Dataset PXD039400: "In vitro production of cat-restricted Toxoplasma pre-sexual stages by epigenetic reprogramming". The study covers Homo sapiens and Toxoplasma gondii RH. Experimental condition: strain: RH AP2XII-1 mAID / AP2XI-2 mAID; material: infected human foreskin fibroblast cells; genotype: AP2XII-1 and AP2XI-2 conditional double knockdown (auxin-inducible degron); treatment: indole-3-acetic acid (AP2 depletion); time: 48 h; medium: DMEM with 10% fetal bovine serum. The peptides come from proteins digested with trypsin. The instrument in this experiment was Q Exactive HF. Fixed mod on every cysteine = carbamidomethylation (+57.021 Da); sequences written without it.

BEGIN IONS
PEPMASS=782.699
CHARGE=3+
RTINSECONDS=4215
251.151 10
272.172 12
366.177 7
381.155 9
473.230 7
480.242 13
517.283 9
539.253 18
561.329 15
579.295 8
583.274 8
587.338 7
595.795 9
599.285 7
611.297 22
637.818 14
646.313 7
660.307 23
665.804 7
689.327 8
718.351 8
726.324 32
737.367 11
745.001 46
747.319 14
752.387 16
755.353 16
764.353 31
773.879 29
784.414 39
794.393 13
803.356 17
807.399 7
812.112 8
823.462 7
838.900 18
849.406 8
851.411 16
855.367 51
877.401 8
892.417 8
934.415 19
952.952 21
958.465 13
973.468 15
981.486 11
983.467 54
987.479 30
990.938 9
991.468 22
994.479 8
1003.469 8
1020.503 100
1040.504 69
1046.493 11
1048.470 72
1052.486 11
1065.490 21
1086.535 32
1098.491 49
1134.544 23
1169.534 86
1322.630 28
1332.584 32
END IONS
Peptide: IHDIDKEYYADKEDAFSMR
Est. probability: 99%
Close rivals: none
PTMs: none
Chemical formula: C103H152N26O35S
Theoretical neutral mass: 2345.0634 Da
Intensity explained: 35%
Bond coverage: 11 of 18
Species: Toxoplasma gondii
Precursor neutral mass: 2345.075 Da
Order taken from the database: D5-Y8, A15-R19
Fragment assignments:
  1169.534 y10
  1048.470 y17++
  983.467 y8
  855.367 y7
  1098.491 y9
  745.001 y18+++
  726.324 y6
  1332.584 y11
  611.297 y5
  934.415 y15++
  251.151 b2
  366.177 b3